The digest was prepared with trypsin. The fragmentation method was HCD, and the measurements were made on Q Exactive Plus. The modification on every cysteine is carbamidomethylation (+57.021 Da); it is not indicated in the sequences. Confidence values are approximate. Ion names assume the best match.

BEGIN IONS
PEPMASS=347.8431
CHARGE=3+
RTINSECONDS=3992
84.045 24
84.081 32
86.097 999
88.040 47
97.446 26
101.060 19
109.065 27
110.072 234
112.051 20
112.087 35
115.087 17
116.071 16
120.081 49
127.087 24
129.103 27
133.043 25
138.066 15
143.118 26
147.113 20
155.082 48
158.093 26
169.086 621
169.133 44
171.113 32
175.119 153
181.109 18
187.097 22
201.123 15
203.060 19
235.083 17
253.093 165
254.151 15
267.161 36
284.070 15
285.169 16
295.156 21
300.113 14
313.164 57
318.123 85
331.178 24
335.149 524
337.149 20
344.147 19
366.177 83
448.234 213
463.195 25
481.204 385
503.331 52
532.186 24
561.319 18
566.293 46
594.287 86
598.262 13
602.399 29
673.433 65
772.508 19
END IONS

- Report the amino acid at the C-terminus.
  That is arginine (R).

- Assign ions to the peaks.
  175.12 [y1 +R], 335.15 [y2 +C], 448.23 [y3 +I], 561.32 [y4 +L], 253.09 [b2 +HD], 366.18 [b3 +L], 481.20 [b4 +D], 594.29 [b5 +L], 158.09 [y1-NH3], 318.12 [y2-NH3], 235.08 [b2-H2O], 463.20 [b4-H2O], 566.29 [a5], 344.15 [int DLD], 86.10 [imm L/I], 88.04 [imm D], 110.07 [imm H], 112.09 [imm R-NH3], 133.04 [imm C(cam)]

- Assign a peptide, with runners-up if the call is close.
  1) HDLDLICR: 99%

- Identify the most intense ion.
  mz=86.097; ion=imm L/I; description=the immonium ion of leucine or isoleucine

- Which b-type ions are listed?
  b2, b3, b4 and b5.